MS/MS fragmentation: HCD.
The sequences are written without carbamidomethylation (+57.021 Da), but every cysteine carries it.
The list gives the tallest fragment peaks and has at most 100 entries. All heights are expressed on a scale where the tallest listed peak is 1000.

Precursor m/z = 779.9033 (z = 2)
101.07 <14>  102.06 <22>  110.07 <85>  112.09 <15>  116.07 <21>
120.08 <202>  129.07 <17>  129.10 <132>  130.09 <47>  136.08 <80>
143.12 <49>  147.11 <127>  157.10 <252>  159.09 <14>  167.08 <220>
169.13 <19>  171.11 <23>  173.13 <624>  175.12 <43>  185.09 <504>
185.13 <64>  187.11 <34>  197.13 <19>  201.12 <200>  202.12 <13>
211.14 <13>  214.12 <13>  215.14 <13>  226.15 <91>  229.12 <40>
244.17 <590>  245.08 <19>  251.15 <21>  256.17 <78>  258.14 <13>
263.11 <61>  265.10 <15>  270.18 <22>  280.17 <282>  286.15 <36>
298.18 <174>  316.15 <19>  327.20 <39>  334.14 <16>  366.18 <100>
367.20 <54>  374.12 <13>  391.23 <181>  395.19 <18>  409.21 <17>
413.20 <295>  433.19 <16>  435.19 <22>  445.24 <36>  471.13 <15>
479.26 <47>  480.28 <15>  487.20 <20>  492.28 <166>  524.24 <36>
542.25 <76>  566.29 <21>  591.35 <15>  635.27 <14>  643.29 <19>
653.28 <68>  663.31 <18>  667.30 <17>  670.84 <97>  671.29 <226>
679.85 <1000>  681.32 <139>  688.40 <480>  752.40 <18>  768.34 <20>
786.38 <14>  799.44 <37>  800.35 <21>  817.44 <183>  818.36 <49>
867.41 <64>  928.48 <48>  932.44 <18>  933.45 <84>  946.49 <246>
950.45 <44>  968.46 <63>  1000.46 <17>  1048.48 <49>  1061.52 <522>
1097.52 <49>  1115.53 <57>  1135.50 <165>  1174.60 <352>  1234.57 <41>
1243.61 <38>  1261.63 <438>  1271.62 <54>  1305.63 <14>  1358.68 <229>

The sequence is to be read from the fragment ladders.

The neutral mass of the precursor (m/z 779.9033, 2+) is 1557.792 Da.

y ions, from the C-terminus, starting at water plus a proton (19.018):
y1 147.11: +128.09 = K
y2 244.17: +97.06 = P
y3 391.23: +147.06 = F
y4 492.28: +101.05 = T
y5 591.35: +99.07 = V
y6 688.40: +97.05 = P
y7 817.44: +129.04 = E
y8 946.49: +129.05 = E
y9 1061.52: +115.03 = D
y10 1174.60: +113.08 = L/I
y11 1261.63: +87.03 = S
y12 1358.68: +97.05 = P
MH+ minus the last y ion: 200.12 = a gap that fits L/I + S, or T + V (order open)

b series (read from the N-terminus; start 1.007, a proton):
b2 201.12: +200.11 = a gap that fits L/I + S, or T + V (order open)
b3 298.18: +97.06 = P
b ion 968.46: +670.28 = a stretch of undetermined residues

The steps fix [200.11 Da]PSLDEEPVTFPK, where a mass stands for residues that they leave open. I and L are not distinguished.

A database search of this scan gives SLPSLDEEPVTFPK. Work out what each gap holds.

- SL: calculated 200.116, observed 200.11
The whole peptide comes to 1557.793 Da, against 1557.792 measured.

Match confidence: high
Fragment ions:
102.06 → immonium E
120.08 → immonium F
129.10 → y1-H2O
130.09 → y1-NH3
147.11 → y1
157.10 → int(PS-CO)
167.08 → int(PS-H2O)
169.13 → int(PV-CO)
173.13 → a2
185.09 → int(PS)
197.13 → int(PV)
201.12 → b2
211.14 → int(LP)
226.15 → y2-H2O
229.12 → int(LD)
244.17 → y2
245.08 → int(DE)
270.18 → a3
280.17 → b3-H2O
298.18 → b3
316.15 → int(SLD)
367.20 → b4-H2O
374.12 → int(DEE)
391.23 → y3
413.20 → int(PSLD)
445.24 → int(PVTF)
480.28 → b5-H2O
487.20 → int(LDEE)
492.28 → y4
542.25 → int(PSLDE)
591.35 → y5
670.84 → y12-H2O(2+)
671.29 → int(PSLDEE)
679.85 → y12(2+)
688.40 → y6
799.44 → y7-H2O
817.44 → y7
928.48 → y8-H2O
946.49 → y8
950.45 → b9-H2O
968.46 → b9
1061.52 → y9
1174.60 → y10
1243.61 → y11-H2O
1261.63 → y11
1358.68 → y12